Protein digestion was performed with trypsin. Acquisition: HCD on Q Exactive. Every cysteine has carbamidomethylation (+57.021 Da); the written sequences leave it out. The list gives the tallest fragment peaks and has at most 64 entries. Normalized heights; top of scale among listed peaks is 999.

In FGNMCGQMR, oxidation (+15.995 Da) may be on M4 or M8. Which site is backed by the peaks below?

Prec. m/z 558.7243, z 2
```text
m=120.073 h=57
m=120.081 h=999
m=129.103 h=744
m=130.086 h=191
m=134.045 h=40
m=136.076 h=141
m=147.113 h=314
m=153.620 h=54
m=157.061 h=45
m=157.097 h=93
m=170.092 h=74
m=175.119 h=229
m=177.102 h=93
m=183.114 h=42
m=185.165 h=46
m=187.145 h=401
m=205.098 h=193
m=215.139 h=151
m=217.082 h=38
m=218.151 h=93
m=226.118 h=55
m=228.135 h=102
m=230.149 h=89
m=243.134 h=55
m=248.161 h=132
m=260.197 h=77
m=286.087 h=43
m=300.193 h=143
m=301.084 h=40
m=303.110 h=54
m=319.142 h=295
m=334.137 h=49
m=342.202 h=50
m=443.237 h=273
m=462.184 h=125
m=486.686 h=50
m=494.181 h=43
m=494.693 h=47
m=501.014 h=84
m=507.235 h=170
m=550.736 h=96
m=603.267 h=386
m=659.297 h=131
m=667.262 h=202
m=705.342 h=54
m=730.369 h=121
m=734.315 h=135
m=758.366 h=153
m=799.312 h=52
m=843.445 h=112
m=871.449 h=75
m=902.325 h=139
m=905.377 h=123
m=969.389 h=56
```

What is seen for y5++ at 334.137, y4 at 507.235 and y5 at 667.262 fits M8 and does not fit M4. The modification lies on M8, hence FGNMCGQM(+15.99)R.

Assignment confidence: almost certain
Explained peaks: 120.081 = imm. F, 175.119 = y1, 177.102 = a2, 205.098 = b2, 319.142 = b3, 334.137 = y5++, 443.237 = y4-CH4SO, 507.235 = y4, 603.267 = y5-CH4SO, 667.262 = y5, 905.377 = y8-CH4SO